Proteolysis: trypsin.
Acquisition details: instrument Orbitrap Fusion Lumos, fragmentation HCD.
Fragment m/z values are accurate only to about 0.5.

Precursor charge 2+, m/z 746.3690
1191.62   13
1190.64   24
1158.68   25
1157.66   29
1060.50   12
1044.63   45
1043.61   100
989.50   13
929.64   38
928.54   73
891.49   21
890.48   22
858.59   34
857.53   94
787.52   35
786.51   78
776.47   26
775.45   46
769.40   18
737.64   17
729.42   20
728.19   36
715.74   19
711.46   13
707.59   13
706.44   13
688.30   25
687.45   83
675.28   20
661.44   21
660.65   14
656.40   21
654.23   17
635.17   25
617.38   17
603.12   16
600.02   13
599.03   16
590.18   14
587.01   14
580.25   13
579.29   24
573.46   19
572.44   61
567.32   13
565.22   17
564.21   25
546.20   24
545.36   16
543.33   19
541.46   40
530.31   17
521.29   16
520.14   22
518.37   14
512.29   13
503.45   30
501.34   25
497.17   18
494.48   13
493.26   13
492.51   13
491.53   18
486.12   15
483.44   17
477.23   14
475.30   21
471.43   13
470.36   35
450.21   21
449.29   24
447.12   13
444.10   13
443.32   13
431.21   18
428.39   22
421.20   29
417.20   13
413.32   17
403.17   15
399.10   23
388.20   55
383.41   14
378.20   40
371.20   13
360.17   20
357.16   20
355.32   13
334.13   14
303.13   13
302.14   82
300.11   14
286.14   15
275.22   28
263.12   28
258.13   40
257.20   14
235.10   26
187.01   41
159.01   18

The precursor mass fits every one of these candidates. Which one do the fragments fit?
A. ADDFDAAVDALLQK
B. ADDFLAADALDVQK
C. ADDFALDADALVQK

A fits best. b and y ions that find a matching peak: 16 for A, 7 for B and 7 for C.

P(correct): 99%
What each peak is:
- 275.22: y2
- 388.20: y3
- 501.34: y4
- 572.44: y5
- 687.45: y6
- 786.51: y7
- 857.53: y8
- 928.54: y9
- 1043.61: y10
- 1190.64: y11
- 187.01: b2
- 302.14: b3
- 449.29: b4
- 564.21: b5
- 635.17: b6
- 257.20: y2-H2O
- 258.13: y2-NH3
- 431.21: b4-H2O
- 546.20: b5-H2O
- 421.20: a4
- 737.64: prec-H2O++
- 573.46: y5 iso1
- 787.52: y7 iso1
- 858.59: y8 iso1
- 929.64: y9 iso1
- 1044.63: y10 iso1
- 1191.62: y11 iso1